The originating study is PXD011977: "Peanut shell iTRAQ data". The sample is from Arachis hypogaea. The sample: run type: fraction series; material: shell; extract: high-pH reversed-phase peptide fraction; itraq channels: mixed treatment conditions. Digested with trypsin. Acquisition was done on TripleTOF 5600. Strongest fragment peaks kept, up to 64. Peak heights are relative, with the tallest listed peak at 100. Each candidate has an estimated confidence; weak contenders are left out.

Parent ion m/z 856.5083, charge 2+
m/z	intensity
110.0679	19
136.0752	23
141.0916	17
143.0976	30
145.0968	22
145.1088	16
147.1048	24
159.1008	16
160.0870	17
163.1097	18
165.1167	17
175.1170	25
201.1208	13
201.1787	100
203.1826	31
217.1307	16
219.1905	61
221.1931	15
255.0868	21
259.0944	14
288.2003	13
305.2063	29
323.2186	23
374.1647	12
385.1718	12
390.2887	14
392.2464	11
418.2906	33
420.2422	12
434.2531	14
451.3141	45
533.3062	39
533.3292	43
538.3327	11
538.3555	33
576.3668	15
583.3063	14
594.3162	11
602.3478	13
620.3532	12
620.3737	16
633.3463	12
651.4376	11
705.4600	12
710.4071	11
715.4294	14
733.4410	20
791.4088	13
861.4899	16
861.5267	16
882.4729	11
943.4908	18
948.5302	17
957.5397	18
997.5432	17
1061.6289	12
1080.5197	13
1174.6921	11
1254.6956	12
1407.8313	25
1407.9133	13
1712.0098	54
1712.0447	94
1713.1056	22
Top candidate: (itraq8)-LDSLQSLLSK(itraq8)
Match confidence: high
Modifications: an iTRAQ 8-plex tag on the N-terminus and an iTRAQ 8-plex tag on K10
Mass error: -18.7 ppm
Share of listed intensity explained: 27%
Bond coverage: 9 of 9
Measured neutral mass: 1711.002 Da
Residues the ladder does not order: none
Identified fragments: 418.2906 b1 | 451.3141 y1 | 533.3292 b2 | 538.3327 y7-NH3++ | 538.3555 y2 | 602.3478 b3-H2O | 620.3532 b3 | 651.4376 y3 | 715.4294 b4-H2O | 733.4410 b4 | 861.4899 b5 | 948.5302 b6 | 1061.6289 b7 | 1174.6921 b8 | 1712.0447 parent